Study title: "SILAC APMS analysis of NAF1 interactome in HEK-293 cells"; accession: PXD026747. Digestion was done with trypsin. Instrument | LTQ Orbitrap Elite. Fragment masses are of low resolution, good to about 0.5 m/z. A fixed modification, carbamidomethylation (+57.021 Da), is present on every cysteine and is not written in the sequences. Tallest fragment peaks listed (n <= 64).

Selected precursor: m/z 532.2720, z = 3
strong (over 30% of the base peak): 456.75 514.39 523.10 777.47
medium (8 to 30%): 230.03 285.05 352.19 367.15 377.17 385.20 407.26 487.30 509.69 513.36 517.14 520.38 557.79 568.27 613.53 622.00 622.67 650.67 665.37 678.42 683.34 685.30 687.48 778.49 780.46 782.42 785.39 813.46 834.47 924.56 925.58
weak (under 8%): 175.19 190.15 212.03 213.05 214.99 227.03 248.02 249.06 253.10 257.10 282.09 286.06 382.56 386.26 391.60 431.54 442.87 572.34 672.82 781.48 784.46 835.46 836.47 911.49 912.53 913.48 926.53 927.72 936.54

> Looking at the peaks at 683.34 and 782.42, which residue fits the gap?
A gap of 99.08 fits valine (V), residue mass 99.07.

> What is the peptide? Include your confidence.
R[+6.0201]GPGLYYVDSEGNR[+6.0201], confident

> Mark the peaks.
- 352.19: y3
- 407.26: b7++
- 456.75: b8++
- 487.30: b5
- 514.39: b9++
- 557.79: b10++
- 568.27: y5
- 613.53: b11-H2O++
- 622.67: b11++
- 665.37: y6-H2O
- 683.34: y6
- 782.42: y7
- 813.46: b7
- 912.53: b8
- 913.48: b8 M+1

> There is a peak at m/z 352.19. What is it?
m/z 352.19 is y3: the last 3 residues (GNR), charge 1+.

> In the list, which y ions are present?
y3, y5, y6 and y7.

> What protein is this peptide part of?
Proteasome subunit beta type-5 (PSMB5, P28074), residues 166 to 179.

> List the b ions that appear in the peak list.
b5, b7, b8, b9, b10 and b11.